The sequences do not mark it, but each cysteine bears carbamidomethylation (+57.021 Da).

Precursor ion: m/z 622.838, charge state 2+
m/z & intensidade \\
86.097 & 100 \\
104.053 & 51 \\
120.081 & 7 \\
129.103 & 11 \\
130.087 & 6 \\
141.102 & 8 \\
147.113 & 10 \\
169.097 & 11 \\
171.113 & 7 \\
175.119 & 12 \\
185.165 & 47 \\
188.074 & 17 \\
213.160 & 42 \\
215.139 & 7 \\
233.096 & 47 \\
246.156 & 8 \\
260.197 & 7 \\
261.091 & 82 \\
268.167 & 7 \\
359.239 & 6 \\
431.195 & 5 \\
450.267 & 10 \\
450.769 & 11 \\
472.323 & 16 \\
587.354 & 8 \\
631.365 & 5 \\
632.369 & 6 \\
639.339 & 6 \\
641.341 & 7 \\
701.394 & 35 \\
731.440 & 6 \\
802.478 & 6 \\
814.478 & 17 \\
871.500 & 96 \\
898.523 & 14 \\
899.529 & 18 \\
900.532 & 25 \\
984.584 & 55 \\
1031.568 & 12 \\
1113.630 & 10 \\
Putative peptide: MEIGLNDLLAR 0.99
PTMs: none; Molecular formula: C53H93N15O17S; Explained intensity: 65%; Backbone bonds with an ion: 10 of 10; Species: Anaerostipes caccae; Precursor neutral mass: 1243.661 Da; Order taken from the database: none
What each peak is: 86.097 = imm L/I | 104.053 = imm M | 171.113 = int. IG | 175.119 = y1 | 233.096 = a2 | 246.156 = y2 | 261.091 = b2 | 359.239 = y3 | 431.195 = b4 | 472.323 = y4 | 587.354 = y5 | 701.394 = y6 | 814.478 = y7 | 871.500 = y8 | 984.584 = y9 | 1113.630 = y10

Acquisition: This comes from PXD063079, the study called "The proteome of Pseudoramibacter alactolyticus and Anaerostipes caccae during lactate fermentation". The study's record names Anaerostipes caccae and Pseudoramibacter alactolyticus. Experimental condition: material: cells; time: mid-exponential phase. The proteins had been digested by trypsin. The instrument in this experiment was Q Exactive; ions were fragmented by HCD.